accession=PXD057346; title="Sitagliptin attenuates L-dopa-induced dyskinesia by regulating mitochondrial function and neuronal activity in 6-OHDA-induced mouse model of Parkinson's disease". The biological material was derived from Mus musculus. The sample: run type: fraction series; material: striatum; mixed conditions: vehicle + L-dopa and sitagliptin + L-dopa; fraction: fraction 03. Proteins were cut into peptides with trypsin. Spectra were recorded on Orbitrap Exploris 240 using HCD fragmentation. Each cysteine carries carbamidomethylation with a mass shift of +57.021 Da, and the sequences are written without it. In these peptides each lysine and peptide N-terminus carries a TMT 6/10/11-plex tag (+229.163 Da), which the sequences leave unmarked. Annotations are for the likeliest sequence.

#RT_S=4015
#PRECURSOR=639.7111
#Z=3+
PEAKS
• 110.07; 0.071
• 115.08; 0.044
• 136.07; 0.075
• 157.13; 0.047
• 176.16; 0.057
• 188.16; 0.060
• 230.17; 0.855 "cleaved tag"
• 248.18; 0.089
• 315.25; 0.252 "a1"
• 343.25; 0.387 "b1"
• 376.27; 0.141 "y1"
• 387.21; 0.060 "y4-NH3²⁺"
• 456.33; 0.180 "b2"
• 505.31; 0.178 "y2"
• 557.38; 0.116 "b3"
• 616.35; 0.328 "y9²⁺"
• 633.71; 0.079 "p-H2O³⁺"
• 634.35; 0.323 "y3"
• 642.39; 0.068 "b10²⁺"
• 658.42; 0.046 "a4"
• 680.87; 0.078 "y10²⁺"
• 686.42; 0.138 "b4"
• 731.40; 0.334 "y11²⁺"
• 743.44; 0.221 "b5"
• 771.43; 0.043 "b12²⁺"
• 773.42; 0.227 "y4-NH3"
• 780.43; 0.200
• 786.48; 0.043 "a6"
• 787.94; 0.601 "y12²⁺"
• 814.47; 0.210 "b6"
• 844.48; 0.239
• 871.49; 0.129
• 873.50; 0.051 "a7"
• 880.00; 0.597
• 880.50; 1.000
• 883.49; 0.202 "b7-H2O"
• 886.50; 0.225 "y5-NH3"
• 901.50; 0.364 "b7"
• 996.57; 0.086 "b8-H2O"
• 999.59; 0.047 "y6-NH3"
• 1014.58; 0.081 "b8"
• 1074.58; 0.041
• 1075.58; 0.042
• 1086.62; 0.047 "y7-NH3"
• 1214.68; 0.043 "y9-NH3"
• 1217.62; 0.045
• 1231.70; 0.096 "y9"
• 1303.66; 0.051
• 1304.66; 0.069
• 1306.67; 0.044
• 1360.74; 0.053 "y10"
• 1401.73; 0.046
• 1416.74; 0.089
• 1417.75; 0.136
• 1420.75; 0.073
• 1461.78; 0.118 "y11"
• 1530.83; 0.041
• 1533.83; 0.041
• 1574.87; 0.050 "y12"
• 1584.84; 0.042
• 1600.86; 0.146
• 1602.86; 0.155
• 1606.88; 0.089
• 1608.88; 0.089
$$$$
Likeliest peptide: IITEGASILRQ[Deamidated]EK (very strong)
PTMs: deamidation on Q11 | Precursor mass error: -12.2 ppm | Intensity explained: 62% | Bonds covered: 11 of 12 | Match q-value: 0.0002 | Source protein: Protein phosphatase 3 catalytic subunit alpha (Ppp3ca, P63328) | Residues: 64-76 | Precursor neutral mass: 1916.111 Da